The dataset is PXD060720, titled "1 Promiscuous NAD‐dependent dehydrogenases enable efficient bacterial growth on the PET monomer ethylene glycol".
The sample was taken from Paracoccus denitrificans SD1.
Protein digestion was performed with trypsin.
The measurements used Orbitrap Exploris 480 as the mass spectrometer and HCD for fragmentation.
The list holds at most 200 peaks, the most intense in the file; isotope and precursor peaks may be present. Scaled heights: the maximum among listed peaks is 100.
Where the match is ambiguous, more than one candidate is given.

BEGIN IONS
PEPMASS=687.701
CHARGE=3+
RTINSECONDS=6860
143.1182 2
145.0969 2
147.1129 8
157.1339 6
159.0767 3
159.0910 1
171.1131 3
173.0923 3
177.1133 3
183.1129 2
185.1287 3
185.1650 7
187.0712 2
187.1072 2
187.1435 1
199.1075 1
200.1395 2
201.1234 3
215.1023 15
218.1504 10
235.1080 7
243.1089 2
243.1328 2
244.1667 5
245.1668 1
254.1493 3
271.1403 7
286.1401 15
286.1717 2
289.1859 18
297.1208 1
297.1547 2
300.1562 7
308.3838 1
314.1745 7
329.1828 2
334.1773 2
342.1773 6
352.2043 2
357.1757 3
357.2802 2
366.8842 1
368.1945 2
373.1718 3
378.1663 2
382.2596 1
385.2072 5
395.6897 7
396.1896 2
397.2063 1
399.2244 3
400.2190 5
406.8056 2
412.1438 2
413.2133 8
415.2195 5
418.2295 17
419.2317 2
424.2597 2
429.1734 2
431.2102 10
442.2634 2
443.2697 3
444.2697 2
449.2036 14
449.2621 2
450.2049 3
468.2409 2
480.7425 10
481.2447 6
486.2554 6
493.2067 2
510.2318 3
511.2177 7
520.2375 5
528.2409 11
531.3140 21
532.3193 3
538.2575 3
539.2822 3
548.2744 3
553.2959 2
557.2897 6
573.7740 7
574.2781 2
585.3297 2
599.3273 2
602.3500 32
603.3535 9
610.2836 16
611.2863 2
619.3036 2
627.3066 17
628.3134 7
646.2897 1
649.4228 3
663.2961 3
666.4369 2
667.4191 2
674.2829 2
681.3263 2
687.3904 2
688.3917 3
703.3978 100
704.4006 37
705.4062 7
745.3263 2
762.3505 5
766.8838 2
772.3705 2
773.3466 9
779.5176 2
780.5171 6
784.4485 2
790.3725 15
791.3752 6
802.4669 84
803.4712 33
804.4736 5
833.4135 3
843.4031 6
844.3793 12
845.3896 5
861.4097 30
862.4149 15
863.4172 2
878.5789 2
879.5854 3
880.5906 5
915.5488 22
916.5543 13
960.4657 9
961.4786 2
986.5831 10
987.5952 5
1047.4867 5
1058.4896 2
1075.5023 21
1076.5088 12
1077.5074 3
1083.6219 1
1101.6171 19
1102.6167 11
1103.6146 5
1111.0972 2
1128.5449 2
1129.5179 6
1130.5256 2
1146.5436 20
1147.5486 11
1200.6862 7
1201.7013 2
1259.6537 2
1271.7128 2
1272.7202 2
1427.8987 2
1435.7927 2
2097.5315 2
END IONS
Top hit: VGNAADVYAVDALVTAIEAAK
Confidence: very strong, 99%
Mods: none
Explained intensity: 79%
Cleavages seen: 18 of 20
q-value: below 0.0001
Source protein: Citrate (Pro-3S)-lyase (Pden_0799, A1B067)
Observed mass: 2060.081 Da
Order taken from the database: V1-N3
Fragment annotation: 703.40 -> y7; 802.47 -> y8; 704.40 -> y7+i; 803.47 -> y8+i; 602.35 -> y6; 861.41 -> b9; 915.55 -> y9; 531.31 -> y5; 1075.50 -> b11; 1146.54 -> b12; 1101.62 -> y11; 289.19 -> y3; 627.31 -> b7; 418.23 -> y4; 610.28 -> b7-NH3; 790.37 -> b8; 286.14 -> int. ADV; 215.10 -> int. DV; 862.41 -> b9+i; 449.20 -> int. ADVY; 916.55 -> y9+i; 1076.51 -> b11+i; 844.38 -> b9-NH3; 1147.55 -> b12+i; 528.24 -> b6; 1102.62 -> y11+i; 986.58 -> y10; 218.15 -> y2; 603.35 -> y6+i; 773.35 -> b8-NH3; 413.21 -> b5; 147.11 -> y1; 511.22 -> b6-NH3; 300.16 -> int. DAL; 235.11 -> int. YA; 705.41 -> y7+2i; 271.14 -> b3; 1200.69 -> y12; 628.31 -> b7+i; 843.40 -> b9-H2O; 157.13 -> int. AL-CO; 791.38 -> b8+i; 342.18 -> b4; 1129.52 -> b12-NH3; 804.47 -> y8+2i; 987.60 -> y10+i; 415.22 -> int. TAIE; 1103.61 -> y11+2i; 845.39 -> b9-NH3+i; 400.22 -> y4-H2O; 385.21 -> int. AIEA; 185.13 -> int. AL; 201.12 -> y2-NH3; 510.23 -> b6-H2O; 159.08 -> int. AD-CO; 532.32 -> y5+i; 171.11 -> int. AV; 357.18 -> int. AADV; 173.09 -> int. TA; 450.20 -> int. ADVY+i; 833.41 -> a9; 399.22 -> int. VDAL; 1077.51 -> b11+2i; 611.29 -> b7-NH3+i; 1130.53 -> b12-NH3+i; 334.18 -> int. VYA; 187.07 -> int. AD; 1271.71 -> y13; 243.13 -> int. IE; 187.11 -> int. DV-CO; 772.37 -> b8-H2O; 200.14 -> y2-H2O; 243.11 -> int. GNA; 143.12 -> int. AV-CO; 378.17 -> int. DVY; 863.42 -> b9+2i; 1272.72 -> y13+i; 585.33 -> y6-NH3; 352.20 -> y7^2; 1058.49 -> b11-NH3; 784.45 -> y8-H2O; 419.23 -> y4+i; 145.10 -> y3^2